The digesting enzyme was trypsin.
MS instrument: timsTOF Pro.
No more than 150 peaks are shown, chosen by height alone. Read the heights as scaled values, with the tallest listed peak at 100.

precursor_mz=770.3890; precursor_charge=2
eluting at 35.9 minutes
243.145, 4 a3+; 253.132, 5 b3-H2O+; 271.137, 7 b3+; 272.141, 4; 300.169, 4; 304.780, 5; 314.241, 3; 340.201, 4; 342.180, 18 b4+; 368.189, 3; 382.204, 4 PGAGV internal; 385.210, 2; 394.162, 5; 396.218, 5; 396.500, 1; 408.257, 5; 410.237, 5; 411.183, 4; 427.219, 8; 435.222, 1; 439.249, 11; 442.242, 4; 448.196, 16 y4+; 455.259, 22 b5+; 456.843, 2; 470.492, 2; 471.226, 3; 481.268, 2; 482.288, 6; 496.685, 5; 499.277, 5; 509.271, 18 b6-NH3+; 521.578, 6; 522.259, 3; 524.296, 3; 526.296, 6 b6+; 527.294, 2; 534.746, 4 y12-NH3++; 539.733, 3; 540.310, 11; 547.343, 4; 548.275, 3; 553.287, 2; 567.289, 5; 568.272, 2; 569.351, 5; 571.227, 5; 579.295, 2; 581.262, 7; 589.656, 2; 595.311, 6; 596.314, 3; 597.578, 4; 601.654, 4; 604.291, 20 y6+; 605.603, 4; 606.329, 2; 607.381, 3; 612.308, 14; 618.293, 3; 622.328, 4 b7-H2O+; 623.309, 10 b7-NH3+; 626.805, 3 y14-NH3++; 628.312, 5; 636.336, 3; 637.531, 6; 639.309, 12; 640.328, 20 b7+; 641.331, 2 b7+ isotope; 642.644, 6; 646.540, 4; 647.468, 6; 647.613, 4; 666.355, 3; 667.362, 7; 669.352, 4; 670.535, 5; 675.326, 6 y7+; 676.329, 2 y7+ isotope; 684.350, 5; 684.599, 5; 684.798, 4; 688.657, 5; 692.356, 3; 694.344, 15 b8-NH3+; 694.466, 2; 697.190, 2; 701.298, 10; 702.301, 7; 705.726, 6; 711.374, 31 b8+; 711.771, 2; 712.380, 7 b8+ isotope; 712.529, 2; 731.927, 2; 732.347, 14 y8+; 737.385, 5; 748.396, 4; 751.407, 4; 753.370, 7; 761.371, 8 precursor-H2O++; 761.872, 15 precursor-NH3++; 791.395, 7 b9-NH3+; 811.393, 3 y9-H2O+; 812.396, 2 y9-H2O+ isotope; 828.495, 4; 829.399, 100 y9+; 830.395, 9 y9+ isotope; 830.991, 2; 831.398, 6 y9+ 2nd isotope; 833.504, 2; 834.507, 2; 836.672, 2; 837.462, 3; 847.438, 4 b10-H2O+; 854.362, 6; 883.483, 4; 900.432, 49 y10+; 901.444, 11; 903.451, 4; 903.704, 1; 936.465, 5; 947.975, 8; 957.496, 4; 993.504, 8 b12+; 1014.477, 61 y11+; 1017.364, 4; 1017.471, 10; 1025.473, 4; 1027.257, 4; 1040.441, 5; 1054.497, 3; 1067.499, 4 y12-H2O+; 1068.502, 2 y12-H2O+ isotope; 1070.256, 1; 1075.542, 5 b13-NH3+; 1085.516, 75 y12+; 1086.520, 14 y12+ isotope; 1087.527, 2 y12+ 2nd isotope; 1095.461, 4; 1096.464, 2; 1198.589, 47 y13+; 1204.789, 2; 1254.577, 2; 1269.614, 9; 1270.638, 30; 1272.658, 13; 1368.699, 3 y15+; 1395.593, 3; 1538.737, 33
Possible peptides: {"GNVALANAPGAGVADDK": "very strong"}
Modified residues: none | Calculated mass: 1538.7689 Da | Mass error: -3.5 ppm | Order not fixed by the main ion series: G1-N2, A14-K17